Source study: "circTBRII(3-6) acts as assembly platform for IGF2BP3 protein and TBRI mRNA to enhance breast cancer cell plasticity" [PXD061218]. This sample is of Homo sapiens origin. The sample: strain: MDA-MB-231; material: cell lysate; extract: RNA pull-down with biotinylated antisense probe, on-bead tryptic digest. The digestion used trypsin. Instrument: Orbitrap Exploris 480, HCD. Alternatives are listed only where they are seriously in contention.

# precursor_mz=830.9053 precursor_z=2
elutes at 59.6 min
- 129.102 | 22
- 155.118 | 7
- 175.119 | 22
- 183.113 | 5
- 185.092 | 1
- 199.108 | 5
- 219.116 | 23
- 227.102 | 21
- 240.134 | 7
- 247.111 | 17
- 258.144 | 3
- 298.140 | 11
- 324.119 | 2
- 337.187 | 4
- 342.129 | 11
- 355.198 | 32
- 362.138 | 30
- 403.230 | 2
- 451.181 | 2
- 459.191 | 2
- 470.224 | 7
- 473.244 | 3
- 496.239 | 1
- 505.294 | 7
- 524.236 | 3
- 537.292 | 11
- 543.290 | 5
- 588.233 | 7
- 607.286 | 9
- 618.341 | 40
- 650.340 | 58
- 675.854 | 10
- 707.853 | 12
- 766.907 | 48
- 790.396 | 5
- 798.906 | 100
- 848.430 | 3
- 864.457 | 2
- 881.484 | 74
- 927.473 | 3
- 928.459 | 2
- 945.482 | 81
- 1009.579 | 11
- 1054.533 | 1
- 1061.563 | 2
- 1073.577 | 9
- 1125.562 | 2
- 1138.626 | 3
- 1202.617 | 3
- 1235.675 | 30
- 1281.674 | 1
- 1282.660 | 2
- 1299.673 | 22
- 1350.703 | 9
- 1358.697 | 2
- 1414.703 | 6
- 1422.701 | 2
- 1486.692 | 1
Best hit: M(+15.99)VDPEKPQLGM(+15.99)IDR
Confidence: confident, 99%
Formula: C69H117N19O24S2
Monoisotopic mass: 1659.7960 Da
Precursor mass error: +0.0 ppm
Share of listed intensity explained: 84%
Cleavages seen: 9 of 13
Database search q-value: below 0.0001
Species: Homo sapiens
Assignments:
- 129.102 | 22 <none>
- 155.118 | 7 <none>
- 175.119 | 22 <y1>
- 183.113 | 5 <b2-CH4SO>
- 185.092 | 1 <none>
- 199.108 | 5 <none>
- 219.116 | 23 <a2>
- 227.102 | 21 <none>
- 240.134 | 7 <none>
- 247.111 | 17 <b2>
- 258.144 | 3 <none>
- 298.140 | 11 <b3-CH4SO>
- 324.119 | 2 <int DPE-H2O>
- 337.187 | 4 <int PEK-H2O>
- 342.129 | 11 <int DPE>
- 355.198 | 32 <int PEK>
- 362.138 | 30 <b3>
- 403.230 | 2 <y3>
- 451.181 | 2 <none>
- 459.191 | 2 <b4>
- 470.224 | 7 <int DPEK>
- 473.244 | 3 <y8++>
- 496.239 | 1 <none>
- 505.294 | 7 <y9-CH4SO++>
- 524.236 | 3 <b5-CH4SO>
- 537.292 | 11 <y9++>
- 543.290 | 5 <y5-CH4SO>
- 588.233 | 7 <b5>
- 607.286 | 9 <y5>
- 618.341 | 40 <y11-CH4SO++>
- 650.340 | 58 <y11++>
- 675.854 | 10 <y12-CH4SO++>
- 707.853 | 12 <y12++>
- 766.907 | 48 <none>
- 790.396 | 5 <none>
- 798.906 | 100 <parent-CH4SO++>
- 848.430 | 3 <y7>
- 864.457 | 2 <none>
- 881.484 | 74 <y8-CH4SO>
- 927.473 | 3 <y8-H2O>
- 928.459 | 2 <y8-NH3>
- 945.482 | 81 <y8>
- 1009.579 | 11 <y9-CH4SO>
- 1054.533 | 1 <b9>
- 1061.563 | 2 <none>
- 1073.577 | 9 <y9>
- 1125.562 | 2 <none>
- 1138.626 | 3 <y10-CH4SO>
- 1202.617 | 3 <y10>
- 1235.675 | 30 <y11-CH4SO>
- 1281.674 | 1 <none>
- 1282.660 | 2 <none>
- 1299.673 | 22 <y11>
- 1350.703 | 9 <y12-CH4SO>
- 1358.697 | 2 <none>
- 1414.703 | 6 <y12>
- 1422.701 | 2 <b13-CH4SO>
- 1486.692 | 1 <b13>